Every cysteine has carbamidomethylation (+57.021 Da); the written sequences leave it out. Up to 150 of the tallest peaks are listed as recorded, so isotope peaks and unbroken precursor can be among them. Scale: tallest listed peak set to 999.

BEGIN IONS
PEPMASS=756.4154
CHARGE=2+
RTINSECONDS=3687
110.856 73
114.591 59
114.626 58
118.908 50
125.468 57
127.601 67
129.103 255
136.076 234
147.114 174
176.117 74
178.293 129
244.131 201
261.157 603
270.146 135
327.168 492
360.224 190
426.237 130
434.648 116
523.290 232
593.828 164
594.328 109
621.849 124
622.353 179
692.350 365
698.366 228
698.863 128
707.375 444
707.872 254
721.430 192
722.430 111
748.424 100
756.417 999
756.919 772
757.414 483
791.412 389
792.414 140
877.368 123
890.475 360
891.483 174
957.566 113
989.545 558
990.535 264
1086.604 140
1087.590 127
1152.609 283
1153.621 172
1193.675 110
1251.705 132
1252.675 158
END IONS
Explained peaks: 129.103 y1-H2O; 136.076 Imm-Y; 147.114 y1; 244.131 y2-NH3; 261.157 y2; 270.146 b2; 327.168 b3; 360.224 y3; 426.237 b4; 523.290 y4; 621.849 y11++; 622.353 y5; 721.430 y6; 722.430 y6 M+1; 756.417 precursor++; 756.919 precursor++ M+1; 757.414 precursor++ M+2; 791.412 b7; 792.414 b7 M+1; 890.475 b8; 891.483 b8 M+1; 957.566 y8; 989.545 b9; 1086.604 y9; 1152.609 b10; 1153.621 b10 M+1
Top hit: (fo)-QIGVEHVVVYVNK
P(correct): 90%
Other contenders: nothing close
Mods: formylation on the N-terminus
Elemental formula: C69H110N18O20
Bonds covered: 10 of 12
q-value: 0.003
From protein: Elongation factor Tu, mitochondrial (TUFM, P49411)
Location: 173-185
Observed mass: 1510.816 Da

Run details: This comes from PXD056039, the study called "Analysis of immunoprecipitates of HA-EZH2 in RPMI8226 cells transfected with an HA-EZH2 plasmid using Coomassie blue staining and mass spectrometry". The sample originates from Homo sapiens. Experimental condition: strain: RPMI8226; material: myeloma cell line immunoprecipitate; genotype: transfected with HA-EZH2 plasmid; treatment: anti-HA immunoprecipitation (bait HA-EZH2); extract: anti-HA immunoprecipitate, SDS-PAGE gel band, trypsin digest. The peptides come from proteins digested with trypsin. Note that the data were acquired on LTQ Orbitrap with HCD fragmentation.